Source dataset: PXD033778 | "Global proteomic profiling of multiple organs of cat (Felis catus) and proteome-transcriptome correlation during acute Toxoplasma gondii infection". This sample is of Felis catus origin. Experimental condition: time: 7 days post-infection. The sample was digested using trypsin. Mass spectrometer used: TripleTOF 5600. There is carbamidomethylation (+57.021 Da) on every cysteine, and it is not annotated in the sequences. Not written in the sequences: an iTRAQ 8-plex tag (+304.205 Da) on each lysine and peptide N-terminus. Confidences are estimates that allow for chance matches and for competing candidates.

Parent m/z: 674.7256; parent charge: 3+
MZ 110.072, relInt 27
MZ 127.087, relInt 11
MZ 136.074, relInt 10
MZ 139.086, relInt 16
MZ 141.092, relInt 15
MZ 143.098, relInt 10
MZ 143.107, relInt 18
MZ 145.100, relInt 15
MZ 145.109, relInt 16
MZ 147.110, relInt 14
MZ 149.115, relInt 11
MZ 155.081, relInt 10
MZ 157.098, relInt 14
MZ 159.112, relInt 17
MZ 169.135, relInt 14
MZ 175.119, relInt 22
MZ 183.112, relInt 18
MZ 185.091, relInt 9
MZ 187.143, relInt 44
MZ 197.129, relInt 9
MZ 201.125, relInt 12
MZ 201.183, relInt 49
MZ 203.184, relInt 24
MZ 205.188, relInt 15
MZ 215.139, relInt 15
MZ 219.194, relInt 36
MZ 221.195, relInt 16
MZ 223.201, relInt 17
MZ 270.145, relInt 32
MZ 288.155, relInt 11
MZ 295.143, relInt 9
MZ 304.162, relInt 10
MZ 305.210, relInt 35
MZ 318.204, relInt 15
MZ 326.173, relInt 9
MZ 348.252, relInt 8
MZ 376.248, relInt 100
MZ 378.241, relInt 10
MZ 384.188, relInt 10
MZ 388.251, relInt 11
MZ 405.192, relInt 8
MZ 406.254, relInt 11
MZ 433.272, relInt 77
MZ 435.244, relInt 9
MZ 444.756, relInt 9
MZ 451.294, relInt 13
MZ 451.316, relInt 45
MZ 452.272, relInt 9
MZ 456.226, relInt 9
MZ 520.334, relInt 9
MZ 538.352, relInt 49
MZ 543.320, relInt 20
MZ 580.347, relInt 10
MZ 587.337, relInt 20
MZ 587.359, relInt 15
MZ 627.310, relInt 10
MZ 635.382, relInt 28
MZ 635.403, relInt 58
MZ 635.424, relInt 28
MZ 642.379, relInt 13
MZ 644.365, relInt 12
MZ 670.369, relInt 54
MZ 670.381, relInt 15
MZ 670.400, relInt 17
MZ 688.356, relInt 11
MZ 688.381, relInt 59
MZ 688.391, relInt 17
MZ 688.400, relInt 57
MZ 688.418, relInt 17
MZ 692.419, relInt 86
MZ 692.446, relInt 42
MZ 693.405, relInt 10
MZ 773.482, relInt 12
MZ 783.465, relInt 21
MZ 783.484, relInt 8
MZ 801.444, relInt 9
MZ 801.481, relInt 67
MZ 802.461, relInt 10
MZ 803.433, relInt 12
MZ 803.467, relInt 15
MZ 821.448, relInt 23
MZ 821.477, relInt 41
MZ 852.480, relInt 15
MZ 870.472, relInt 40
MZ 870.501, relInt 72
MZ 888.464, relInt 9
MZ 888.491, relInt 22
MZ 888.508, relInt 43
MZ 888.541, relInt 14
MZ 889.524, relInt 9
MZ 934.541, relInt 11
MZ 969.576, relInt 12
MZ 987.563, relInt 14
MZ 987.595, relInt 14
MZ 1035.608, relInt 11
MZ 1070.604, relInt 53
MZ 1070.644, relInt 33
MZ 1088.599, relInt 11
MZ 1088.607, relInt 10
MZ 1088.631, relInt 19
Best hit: AGPGTLSVTIEGPSK
Probability: 99%
Next best: none found
Formula: C75[13C]14H152N22[15N]2O28
Calculated mass: 2021.1618 Da
Intensity explained: 43%
Organism: Felis catus
Residues the ladder does not order: P3-G4
Peaks accounted for: 451.32 = y1+, 538.35 = y2+, 635.40 = y3+, 318.20 = y3++, 692.42 = y4+, 821.48 = y5+, 934.54 = y6+, 1035.61 = y7+, 376.25 = b1+, 433.27 = b2+, 587.34 = b4+, 688.39 = b5+, 801.48 = b6+, 888.51 = b7+, 987.56 = b8+, 1088.63 = b9+, 520.33 = y2-H2O+, 803.47 = y5-H2O+, 670.38 = b5-H2O+, 783.47 = b6-H2O+, 870.50 = b7-H2O+, 969.58 = b8-H2O+, 1070.60 = b9-H2O+, 348.25 = a1+, 773.48 = a6+, 270.15 = internal SVT-H2O, 288.16 = internal SVT, 305.21 = cleaved tag